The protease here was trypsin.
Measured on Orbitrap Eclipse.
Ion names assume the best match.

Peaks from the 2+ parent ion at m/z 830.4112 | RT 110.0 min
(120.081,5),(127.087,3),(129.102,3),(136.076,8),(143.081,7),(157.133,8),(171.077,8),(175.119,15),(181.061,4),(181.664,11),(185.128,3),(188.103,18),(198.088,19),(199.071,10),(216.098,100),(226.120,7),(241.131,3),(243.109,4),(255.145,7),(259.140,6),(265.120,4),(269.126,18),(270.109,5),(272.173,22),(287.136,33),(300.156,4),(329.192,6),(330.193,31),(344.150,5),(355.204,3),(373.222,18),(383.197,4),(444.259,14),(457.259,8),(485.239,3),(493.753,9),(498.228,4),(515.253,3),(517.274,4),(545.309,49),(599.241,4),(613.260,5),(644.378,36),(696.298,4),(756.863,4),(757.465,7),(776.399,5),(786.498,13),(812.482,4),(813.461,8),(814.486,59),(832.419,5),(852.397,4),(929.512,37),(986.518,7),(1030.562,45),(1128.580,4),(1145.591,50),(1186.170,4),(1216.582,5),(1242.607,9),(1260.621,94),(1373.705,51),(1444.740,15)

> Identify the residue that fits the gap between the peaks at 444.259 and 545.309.
The distance between the peaks is 101.050, which fits the residue mass of threonine (T), 101.048.

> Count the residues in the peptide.
It has 16 residues.

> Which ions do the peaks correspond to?
| m/z | ion |
|---|---|
| 175.119 | y1 +R |
| 272.173 | y2 +P |
| 373.222 | y3 +T |
| 444.259 | y4 +A |
| 545.309 | y5 +T |
| 644.378 | y6 +V |
| 757.465 | y7 +L |
| 814.486 | y8 +G |
| 929.512 | y9 +D |
| 1030.562 | y10 +T |
| 1145.591 | y11 +D |
| 1260.621 | y12 +D |
| 1373.705 | y13 +L |
| 1444.740 | y14 +A |
| 216.098 | b2 +NT |
| 287.136 | b3 +A |
| 515.253 | b5 +LD |
| 1216.582 | b12 |
| 255.145 | y2-NH3 |
| 1242.607 | y12-H2O |
| 198.088 | b2-H2O |
| 199.071 | b2-NH3 |
| 269.126 | b3-H2O |
| 270.109 | b3-NH3 |
| 383.197 | b4-NH3 |
| 498.228 | b5-NH3 |
| 613.260 | b6-NH3 |
| 188.103 | a2 |
| 259.140 | a3 |
| 157.133 | int(AL-CO) |
| 185.128 | int(AL) |
| 300.156 | int(ALD) |
| 344.150 | int(LDD) |

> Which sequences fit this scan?
NTALDDTDGLVTATPR, 99%

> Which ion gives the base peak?
The signal at m/z 216.098 is annotated b2: the first 2 residues (NT), charge 1+.

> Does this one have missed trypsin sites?
No.

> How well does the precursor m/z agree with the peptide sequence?
Compared with the calculated m/z (830.4128), the error amounts to -2.0 ppm.